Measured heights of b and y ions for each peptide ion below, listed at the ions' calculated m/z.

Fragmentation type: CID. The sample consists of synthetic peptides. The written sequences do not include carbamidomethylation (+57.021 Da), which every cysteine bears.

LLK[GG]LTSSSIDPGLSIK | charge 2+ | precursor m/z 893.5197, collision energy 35
347.2289 [3] (y3)
460.3130 [4] (y4)
469.3133 [24] (b3)
508.7848 [1] (y10 2+)
517.3344 [3] (y5)
529.3162 [2] (b9 2+)
582.3973 [12] (b4)
586.8297 [3] (b10 2+)
602.8246 [1] (y12 2+)
614.3872 [100] (y6)
635.3561 [6] (b11 2+)
659.3666 [3] (y13 2+)
683.4450 [11] (b5)
729.4141 [21] (y7)
763.9249 [6] (b14 2+)
770.4771 [13] (b6)
780.4356 [21] (y14 2+)
820.4669 [12] (b15 2+)
836.9776 [29] (y15 2+)
842.4982 [14] (y8)
857.5091 [21] (b7)
929.5302 [24] (y9)
944.5411 [6] (b8)
1016.5623 [15] (y10)
1057.6252 [11] (b9)
1103.5942 [18] (y11)
1172.6521 [58] (b10)
1204.6420 [27] (y12)
1317.7261 [20] (y13)
1326.7263 [1] (b12)
1439.8104 [7] (b13)
1526.8424 [4] (b14)
1559.8639 [2] (y14)
1639.9265 [3] (b15)

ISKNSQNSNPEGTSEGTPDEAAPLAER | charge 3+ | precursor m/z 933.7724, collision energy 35
375.1987 [3] (y3)
443.2613 [1] (b4)
530.2933 [1] (b5)
534.7697 [56] (y10 2+)
535.7649 [5] (b10 2+)
585.3355 [25] (y5)
613.8042 [1] (y12 2+)
656.3726 [9] (y6)
658.3519 [6] (b6)
678.3255 [2] (y13 2+)
679.3207 [2] (b13 2+)
721.8416 [2] (y14 2+)
722.8368 [4] (b14 2+)
727.4097 [16] (y7)
772.3948 [6] (b7)
787.3581 [4] (b15 2+)
800.8761 [7] (y16 2+)
815.8688 [5] (b16 2+)
856.4523 [19] (y8)
859.4268 [9] (b8)
866.3926 [41] (b17 2+)
913.9238 [61] (y18 2+)
914.9190 [24] (b18 2+)
970.9453 [4] (y19 2+)
971.4792 [17] (y9)
972.4325 [16] (b19 2+)
973.4697 [30] (b9)
1014.4612 [3] (y20 2+)
1036.9537 [3] (b20 2+)
1068.5320 [100] (y10)
1070.5225 [16] (b10)
1071.4827 [6] (y21 2+)
1072.4723 [3] (b21 2+)
1107.9910 [7] (b22 2+)
1135.5120 [2] (y22 2+)
1169.5797 [4] (y11)
1179.0281 [3] (y23 2+)
1199.5651 [8] (b11)
1213.0593 [2] (b24 2+)
1226.6012 [12] (y12)
1236.0494 [3] (y24 2+)
1248.5779 [2] (b25 2+)
1256.5865 [2] (b12)
1355.6438 [2] (y13)
1357.6343 [5] (b13)
1442.6758 [3] (y14)
1444.6663 [3] (b14)
1573.7089 [2] (b15)
1600.7449 [2] (y16)
1630.7303 [2] (b16)
1731.7780 [13] (b17)

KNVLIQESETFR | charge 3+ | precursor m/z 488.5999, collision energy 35
175.1190 [6] (y1)
243.1452 [2] (b2)
276.6425 [2] (y4 2+)
284.6945 [9] (b5 2+)
320.1585 [17] (y5 2+)
322.1874 [16] (y2)
342.2136 [8] (b3)
348.7238 [40] (b6 2+)
384.6798 [12] (y6 2+)
413.2451 [39] (b7 2+)
423.2350 [48] (y3)
448.7090 [57] (y7 2+)
455.2976 [46] (b4)
456.7611 [56] (b8 2+)
505.2511 [10] (y8 2+)
521.2824 [27] (b9 2+)
552.2776 [46] (y4)
561.7931 [9] (y9 2+)
568.3817 [100] (b5)
571.8062 [13] (b10 2+)
611.3273 [2] (y10 2+)
639.3097 [54] (y5)
645.3405 [5] (b11 2+)
668.3488 [3] (y11 2+)
696.4403 [25] (b6)
768.3522 [55] (y6)
825.4828 [14] (b7)
896.4108 [3] (y7)
912.5149 [2] (b8)

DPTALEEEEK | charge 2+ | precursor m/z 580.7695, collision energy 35
213.0870 [9] (b2)
276.1554 [9] (y2)
314.1347 [16] (b3)
385.1718 [18] (b4)
388.6873 [4] (y6 2+)
405.1980 [7] (y3)
474.7296 [22] (y8 2+)
498.2558 [38] (b5)
523.2560 [49] (y9 2+)
534.2406 [22] (y4)
627.2985 [16] (b6)
663.2832 [58] (y5)
756.3410 [9] (b7)
776.3672 [100] (y6)
847.4044 [51] (y7)
885.3836 [9] (b8)
948.4520 [20] (y8)
1014.4262 [13] (b9)

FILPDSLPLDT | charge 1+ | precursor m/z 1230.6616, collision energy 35
374.2438 [3] (b3)
445.2293 [26] (y4)
558.3134 [8] (y5)
586.3235 [3] (b5)
645.3454 [8] (y6)
673.3555 [32] (b6)
786.4396 [100] (b7)
857.4251 [83] (y8)
883.4924 [4] (b8)
970.5092 [41] (y9)
996.5764 [11] (b9)
1083.5933 [1] (y10)
1111.6034 [36] (b10)

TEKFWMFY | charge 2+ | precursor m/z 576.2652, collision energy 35
182.0812 [32] (y1)
231.0975 [16] (b2)
329.1496 [68] (y2)
359.1925 [7] (b3)
412.1940 [4] (b6 2+)
460.1901 [18] (y3)
461.2200 [5] (y6 2+)
485.7282 [78] (b7 2+)
506.2609 [13] (b4)
525.7413 [2] (y7 2+)
646.2694 [9] (y4)
692.3402 [25] (b5)
793.3378 [9] (y5)
823.3807 [78] (b6)
921.4327 [40] (y6)
970.4492 [100] (b7)

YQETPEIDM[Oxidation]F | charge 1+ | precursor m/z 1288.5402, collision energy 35
428.1486 [3] (y3)
522.2195 [6] (b4)
541.2327 [4] (y4)
670.2753 [3] (y5)
748.3148 [5] (b6)
767.3280 [100] (y6)
861.3989 [21] (b7)
976.4258 [8] (b8)
1123.4612 [7] (b9)
1125.4769 [4] (y9)

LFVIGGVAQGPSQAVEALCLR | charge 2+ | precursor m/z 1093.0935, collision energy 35
360.2282 [4] (b3)
448.2337 [19] (y3)
473.3122 [3] (b4)
530.3337 [2] (b5)
561.3177 [13] (y4)
587.3552 [4] (b6)
632.3549 [18] (y5)
650.8375 [1] (y12 2+)
686.4236 [16] (b7)
714.8668 [2] (y13 2+)
750.3854 [3] (y14 2+)
757.4607 [14] (b8)
761.3975 [29] (y6)
799.9196 [1] (y15 2+)
828.4303 [3] (y16 2+)
856.9410 [18] (y17 2+)
860.4658 [14] (y7)
885.5193 [31] (b9)
913.4831 [24] (y18 2+)
931.5030 [17] (y8)
942.5407 [19] (b10)
963.0173 [10] (y19 2+)
1036.5515 [3] (y20 2+)
1039.5935 [4] (b11)
1059.5615 [7] (y9)
1126.6255 [3] (b12)
1146.5936 [3] (y10)
1243.6464 [49] (y11)
1254.6841 [6] (b13)
1300.6678 [100] (y12)
1325.7212 [6] (b14)
1424.7897 [13] (b15)
1428.7263 [29] (y13)
1499.7634 [55] (y14)
1553.8323 [8] (b16)
1598.8319 [4] (y15)
1624.8694 [6] (b17)
1655.8534 [6] (y16)
1712.8749 [12] (y17)
1737.9534 [11] (b18)
1825.9589 [1] (y18)
1897.9840 [2] (b19)

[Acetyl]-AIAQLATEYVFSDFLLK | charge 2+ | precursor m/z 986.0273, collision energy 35
298.1761 [5] (b3)
373.2809 [10] (y3)
426.2347 [10] (b4)
484.7762 [2] (y8 2+)
520.3494 [14] (y4)
539.3188 [24] (b5)
610.3559 [24] (b6)
630.8292 [1] (y10 2+)
635.3763 [36] (y5)
681.3530 [2] (y11 2+)
711.4036 [7] (b7)
722.4083 [60] (y6)
837.4429 [6] (y14 2+)
840.4462 [13] (b8)
869.4767 [100] (y7)
872.9614 [12] (y15 2+)
929.5035 [17] (y16 2+)
968.5452 [73] (y8)
1003.5095 [27] (b9)
1102.5779 [58] (b10)
1131.6085 [75] (y9)
1249.6464 [25] (b11)
1260.6511 [15] (y10)
1336.6783 [15] (b12)
1361.6987 [18] (y11)
1432.7358 [11] (y12)
1451.7053 [2] (b13)
1545.8199 [4] (y13)
1598.7737 [9] (b14)
1711.8578 [9] (b15)
1824.9418 [19] (b16)

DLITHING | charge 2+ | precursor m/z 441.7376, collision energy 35
190.0822 [8] (y2)
229.1183 [66] (b2)
271.1401 [1] (y5 2+)
303.1663 [3] (y3)
327.6821 [8] (y6 2+)
342.2024 [32] (b3)
347.2001 [1] (b6 2+)
384.2242 [4] (y7 2+)
404.2216 [60] (b7 2+)
541.2729 [71] (y5)
580.3090 [7] (b5)
654.3569 [100] (y6)
693.3930 [16] (b6)

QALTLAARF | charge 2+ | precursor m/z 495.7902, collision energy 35
166.0863 [5] (y1)
200.1030 [5] (b2)
313.1870 [12] (b3)
322.1874 [15] (y2)
339.7003 [6] (y6 2+)
393.2245 [37] (y3)
396.2423 [10] (y7 2+)
413.2507 [36] (b8 2+)
414.2347 [6] (b4)
464.2616 [100] (y4)
527.3188 [4] (b5)
577.3456 [42] (y5)
598.3559 [3] (b6)
669.3930 [3] (b7)
678.3933 [31] (y6)
791.4774 [19] (y7)
825.4941 [2] (b8)
862.5145 [1] (y8)

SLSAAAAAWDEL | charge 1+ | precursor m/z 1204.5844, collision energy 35
430.2296 [1] (b5)
501.2667 [4] (b6)
562.2507 [4] (y4)
572.3038 [17] (b7)
633.2878 [7] (y5)
643.3409 [31] (b8)
704.3250 [17] (y6)
775.3621 [18] (y7)
829.4203 [53] (b9)
846.3992 [16] (y8)
917.4363 [7] (y9)
944.4472 [44] (b10)
1004.4683 [22] (y10)
1073.4899 [100] (b11)
1117.5524 [3] (y11)

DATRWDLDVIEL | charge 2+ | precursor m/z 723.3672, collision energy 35
261.1445 [6] (y2)
374.2286 [8] (y3)
444.2201 [2] (b4)
473.2970 [2] (y4)
536.7565 [12] (b9 2+)
579.8113 [3] (y9 2+)
588.3239 [5] (y5)
593.2986 [28] (b10 2+)
630.2994 [4] (b5)
657.8199 [100] (b11 2+)
665.8537 [2] (y11 2+)
701.4080 [12] (y6)
745.3264 [2] (b6)
858.4105 [9] (b7)
973.4374 [7] (b8)
1002.5142 [1] (y8)
1072.5059 [34] (b9)
1185.5898 [46] (b10)
1314.6324 [2] (b11)

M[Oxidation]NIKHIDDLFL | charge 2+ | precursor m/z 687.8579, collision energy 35
262.0856 [5] (b2)
279.1703 [10] (y2)
375.1697 [6] (b3)
377.2074 [2] (b6 2+)
392.2544 [1] (y3)
434.7209 [2] (b7 2+)
492.2344 [11] (b8 2+)
503.2646 [2] (b4)
507.2813 [2] (y4)
548.7764 [30] (b9 2+)
557.3188 [24] (y9 2+)
614.3402 [15] (y10 2+)
622.3083 [100] (y5)
640.3235 [11] (b5)
735.3923 [2] (y6)
753.4076 [5] (b6)
868.4346 [6] (b7)
872.4512 [4] (y7)
983.4615 [7] (b8)
1000.5462 [3] (y8)
1096.5455 [13] (b9)
1113.6302 [2] (y9)